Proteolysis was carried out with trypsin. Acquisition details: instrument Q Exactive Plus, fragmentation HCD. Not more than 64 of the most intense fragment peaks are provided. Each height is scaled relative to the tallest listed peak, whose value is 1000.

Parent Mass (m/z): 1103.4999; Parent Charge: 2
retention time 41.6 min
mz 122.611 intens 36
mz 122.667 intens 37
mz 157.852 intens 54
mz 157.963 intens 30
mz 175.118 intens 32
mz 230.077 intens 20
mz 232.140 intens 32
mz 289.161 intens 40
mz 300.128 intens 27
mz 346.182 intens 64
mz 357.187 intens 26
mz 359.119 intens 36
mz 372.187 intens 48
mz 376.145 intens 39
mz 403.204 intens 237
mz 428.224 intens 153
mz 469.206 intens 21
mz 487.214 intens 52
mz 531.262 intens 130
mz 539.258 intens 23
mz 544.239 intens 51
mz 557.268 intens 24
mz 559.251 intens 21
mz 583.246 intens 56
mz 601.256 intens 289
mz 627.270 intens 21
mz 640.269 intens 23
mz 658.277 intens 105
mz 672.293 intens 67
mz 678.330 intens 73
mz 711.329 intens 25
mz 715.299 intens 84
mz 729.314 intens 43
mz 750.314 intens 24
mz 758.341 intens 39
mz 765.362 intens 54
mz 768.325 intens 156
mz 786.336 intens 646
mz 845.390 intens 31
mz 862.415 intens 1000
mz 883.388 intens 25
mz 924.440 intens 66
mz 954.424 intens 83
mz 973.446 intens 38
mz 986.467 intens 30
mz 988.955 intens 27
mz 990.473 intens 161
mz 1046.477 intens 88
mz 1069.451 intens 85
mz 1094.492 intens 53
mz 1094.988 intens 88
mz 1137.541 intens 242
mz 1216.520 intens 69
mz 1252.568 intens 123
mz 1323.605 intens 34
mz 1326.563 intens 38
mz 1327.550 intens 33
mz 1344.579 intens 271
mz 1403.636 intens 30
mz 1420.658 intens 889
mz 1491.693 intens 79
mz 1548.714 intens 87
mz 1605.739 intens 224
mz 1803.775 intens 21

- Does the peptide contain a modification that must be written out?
  The answer is yes: a diglycine remnant of ubiquitin on K5.

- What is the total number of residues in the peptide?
  22 residues.

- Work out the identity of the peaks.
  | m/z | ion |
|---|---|
| 175.118 | y1 +R |
| 232.140 | y2 +G |
| 289.161 | y3 +G |
| 346.182 | y4 +G |
| 403.204 | y5 +G |
| 531.262 | y6 +Q |
| 678.330 | y7 +F |
| 765.362 | y8 +S |
| 862.415 | y9 +P |
| 990.473 | y10 +Q |
| 1137.541 | y11 +F |
| 1252.568 | y12 +D |
| 1323.605 | y13 +A |
| 1420.658 | y14 +P |
| 1491.693 | y15 +A |
| 1548.714 | y16 +G |
| 1605.739 | y17 +G |
| 924.440 | y18^2 +K(+114.04) |
| 988.955 | y19^2 +E |
| 1046.477 | y20^2 +D |
| 230.077 | b3 +GGD |
| 359.119 | b4 +E |
| 601.256 | b5 +K(+114.04) |
| 658.277 | b6 +G |
| 715.299 | b7 +G |
| 786.336 | b8 +A |
| 883.388 | b9 +P |
| 954.424 | b10 +A |
| 1069.451 | b11 +D |
| 1216.520 | b12 +F |
| 1344.579 | b13 +Q |
| 1803.775 | b17 |
| 845.390 | y9-NH3 |
| 973.446 | y10-NH3 |
| 1403.636 | y14-NH3 |
| 583.246 | b5-H2O |
| 640.269 | b6-H2O |
| 768.325 | b8-H2O |
| 1326.563 | b13-H2O |
| 1327.550 | b13-NH3 |
| 758.341 | a8 |
| 1094.492 | precursor-H2O^2 |
| 1094.988 | precursor-NH3^2 |
| 300.128 | internal QGGG |
| 357.187 | internal K(+114.04)GG |
| 372.187 | internal EK(+114.04) |
| 428.224 | internal K(+114.04)GGA |
| 469.206 | internal DEK(+114.04)-H2O |
| 487.214 | internal DEK(+114.04) |
| 544.239 | internal GDEK(+114.04) |
| 559.251 | internal PADFQ |

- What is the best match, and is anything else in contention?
    GGDEK(+114.04)GGAPADFQPSFQGGGGR (confident)